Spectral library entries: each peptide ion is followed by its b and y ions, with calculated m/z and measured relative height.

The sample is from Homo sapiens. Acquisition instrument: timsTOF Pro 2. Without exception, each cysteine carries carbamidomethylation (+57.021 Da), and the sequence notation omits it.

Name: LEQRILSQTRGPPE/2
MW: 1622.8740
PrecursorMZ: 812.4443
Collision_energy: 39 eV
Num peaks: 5
245.113 821 y2
871.427 999 y8
984.511 610 y9
1253.696 245 y11
1282.723 76 b11

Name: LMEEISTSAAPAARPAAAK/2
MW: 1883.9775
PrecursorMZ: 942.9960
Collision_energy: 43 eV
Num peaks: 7
457.277 999 y5
684.415 477 y7
804.381 198 b7
852.505 702 y9
923.542 90 y10
1182.659 810 y13
1269.691 414 y14

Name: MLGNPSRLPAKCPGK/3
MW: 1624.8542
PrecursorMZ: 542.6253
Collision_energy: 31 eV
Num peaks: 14
301.187 692 y3
302.153 370 b3
461.218 322 y4
513.249 507 b5
605.840 999 y11^2
662.861 741 y12^2
691.372 862 y13^2
740.382 448 b14^2
747.914 502 y14^2
757.403 356 y7
870.487 487 y8
1037.556 575 b10
1113.620 424 y10
1210.672 380 y11

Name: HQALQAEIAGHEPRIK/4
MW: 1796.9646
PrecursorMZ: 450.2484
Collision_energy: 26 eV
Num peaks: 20
266.125 399 b2
337.162 999 b3
390.230 710 y6^2
416.298 372 y3
418.741 486 y7^2
450.246 84 b4
454.259 653 y8^2
510.801 532 y9^2
513.351 725 y4
575.322 391 y10^2
578.305 361 b5
610.841 642 y11^2
642.393 133 y5
649.342 334 b6
674.870 456 y12^2
778.384 334 b7
779.452 490 y6
836.474 756 y7
907.511 277 y8
1020.595 84 y9